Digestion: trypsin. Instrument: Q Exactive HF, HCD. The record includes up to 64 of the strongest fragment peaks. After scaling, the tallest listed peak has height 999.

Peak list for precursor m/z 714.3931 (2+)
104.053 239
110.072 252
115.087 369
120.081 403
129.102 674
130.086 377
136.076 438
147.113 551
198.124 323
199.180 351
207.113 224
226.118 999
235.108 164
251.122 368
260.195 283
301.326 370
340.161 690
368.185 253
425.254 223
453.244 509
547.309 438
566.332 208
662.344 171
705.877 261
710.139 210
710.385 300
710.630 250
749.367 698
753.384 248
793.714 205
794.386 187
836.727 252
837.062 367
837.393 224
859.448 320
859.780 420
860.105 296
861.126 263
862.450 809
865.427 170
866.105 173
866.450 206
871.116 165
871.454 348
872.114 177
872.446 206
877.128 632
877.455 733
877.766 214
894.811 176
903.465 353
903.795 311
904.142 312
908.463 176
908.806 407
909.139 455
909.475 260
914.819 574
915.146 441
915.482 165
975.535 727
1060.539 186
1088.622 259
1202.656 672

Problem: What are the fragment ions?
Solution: b2+ (226.118); y8+ (862.450); y9+ (975.535); y7+ (749.367); b3+ (340.161); y1-H2O+ (129.102); y11+ (1202.656); y1+ (147.113); b4+ (453.244); y5+ (547.309); y1-NH3+ (130.086); a2+ (198.124); y2+ (260.195); precursor-NH3++ (705.877); y10+ (1088.622); a4+ (425.254); b5+ (566.332)

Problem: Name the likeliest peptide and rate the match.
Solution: PQNLLISDTGELK (confidence 99%)

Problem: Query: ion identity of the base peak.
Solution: The signal at m/z 226.118 corresponds to b2+, namely the first 2 residues (PQ), charge 1+.